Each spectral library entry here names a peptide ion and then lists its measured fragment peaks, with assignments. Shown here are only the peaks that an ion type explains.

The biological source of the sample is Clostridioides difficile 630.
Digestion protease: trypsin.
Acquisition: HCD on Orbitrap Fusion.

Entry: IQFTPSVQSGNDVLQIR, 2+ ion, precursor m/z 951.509
157.096, 2 [PS-CO internal] | 167.081, 3 [PS-H2O internal] | 175.119, 8 [y(1)] | 185.092, 6 [PS internal] | 199.107, 2 [TP internal] | 214.155, 3 [a(2)] | 221.129, 2 [FT-CO internal] | 225.124, 13 [b(2)-NH3] |
228.135, 2 [VQ internal] | 231.111, 2 [FT-H2O internal] | 242.150, 66 [b(2)] | 249.123, 10 [FT internal] | 266.149, 6 [PSV-H2O internal] | 276.135, 5 [QF internal] | 284.161, 3 [PSV internal] | 288.204, 6 [y(2)] |
359.171, 5 [QFT-H2O internal] | 377.183, 6 [QFT internal] | 387.165, 2 [QSGN internal] | 389.219, 19 [b(3)] | 399.238, 2 [y(3)-NH3] | 412.221, 5 [PSVQ internal] | 416.262, 8 [y(3)] | 472.259, 4 [b(4)-H2O] |
490.268, 5 [b(4)] | 529.347, 9 [y(4)] | 628.414, 23 [y(5)] | 706.883, 5 [y(13)++] | 743.440, 3 [y(6)] | 757.401, 2 [y(14)++] | 857.480, 4 [y(7)] | 914.511, 12 [y(8)] |
1001.538, 29 [y(9)] | 1111.583, 3 [y(10)-H2O] | 1112.573, 11 [y(10)-NH3] | 1129.596, 31 [y(10)] | 1228.670, 10 [y(11)] | 1298.675, 2 [y(12)-NH3] | 1315.702, 11 [y(12)] | 1394.737, 5 [y(13)-H2O] |
1395.739, 7 [y(13)-NH3] | 1412.749, 100 [y(13)] | 1513.805, 11 [y(14)] | 1660.860, 16 [y(15)]
Certainty: firm

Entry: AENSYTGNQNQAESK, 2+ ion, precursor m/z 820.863
173.092, 54 [a(2)] | 201.087, 61 [b(2)] | 234.144, 78 [y(2)] | 345.176, 43 [y(3)-H2O] | 363.189, 28 [y(3)] | 434.226, 24 [y(4)] | 562.291, 25 [y(5)] | 654.806, 22 [y(12)-H2O++] |
676.328, 38 [y(6)] | 975.445, 87 [y(9)] | 1076.504, 100 [y(10)] | 1239.558, 33 [y(11)]
Certainty: firm

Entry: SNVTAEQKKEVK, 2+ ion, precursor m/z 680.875
147.113, 12 [y(1)] | 174.088, 6 [a(2)] | 185.055, 7 [b(2)-NH3] | 201.123, 9 [VT internal] | 202.082, 100 [b(2)] | 228.170, 5 [y(2)-H2O] | 246.181, 18 [y(2)] | 273.156, 6 [a(3)] |
284.122, 6 [b(3)-NH3] | 301.150, 15 [b(3)] | 357.215, 10 [y(3)-H2O] | 375.222, 6 [y(3)] | 384.188, 6 [b(4)-H2O] | 402.201, 7 [b(4)] | 430.191, 5 [TAEQ internal] | 503.320, 10 [y(4)] |
530.806, 12 [y(9)++] | 580.345, 6 [y(10)++] | 631.416, 7 [y(5)] | 671.881, 6 [precursor-H2O++] | 672.362, 7 [precursor-NH3++] | 759.476, 8 [y(6)] | 888.510, 14 [y(7)] | 959.553, 19 [y(8)] |
1060.604, 41 [y(9)] | 1115.574, 8 [b(10)] | 1159.671, 8 [y(10)]
Certainty: firm

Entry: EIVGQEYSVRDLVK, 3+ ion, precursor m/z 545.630
147.113, 36 [y(1)] | 157.097, 8 [VG internal] | 186.088, 13 [GQ internal] | 215.139, 100 [a(2)] | 225.123, 7 [b(2)-H2O] | 243.133, 21 [b(2)] | 246.181, 15 [y(2)] | 315.130, 14 [GQE internal] |
324.191, 13 [b(3)-H2O] | 359.264, 10 [y(3)] | 490.286, 11 [y(8)++] | 554.803, 11 [y(9)++] | 610.320, 19 [y(10)-NH3++] | 638.833, 9 [y(11)-NH3++] | 639.332, 14 [y(11)-NH3++ 13C] | 647.343, 87 [y(11)++] |
696.879, 32 [y(12)++] | 816.497, 22 [y(7)] | 979.559, 30 [y(8)] | 1108.595, 31 [y(9)] | 1218.652, 9 [y(10)-H2O]
Certainty: firm

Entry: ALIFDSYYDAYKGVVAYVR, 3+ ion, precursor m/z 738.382
157.133, 79 [a(2)] | 175.118, 32 [y(1)] | 185.128, 61 [b(2)] | 186.123, 8 [KG internal] | 292.167, 9 [YK internal] | 298.211, 11 [b(3)] | 332.124, 12 [FDS-H2O internal] | 350.134, 43 [FDS internal] |
437.247, 15 [y(3)] | 508.289, 20 [y(4)] | 607.356, 24 [y(5)] | 702.368, 20 [y(12)++] | 763.446, 100 [y(7)] | 827.422, 23 [y(14)++] | 884.924, 27 [y(15)++] | 891.540, 70 [y(8)] |
958.469, 29 [y(16)++] | 1054.589, 47 [y(9)] | 1125.640, 42 [y(10)] | 1240.667, 47 [y(11)] | 1403.742, 38 [y(12)]
Certainty: firm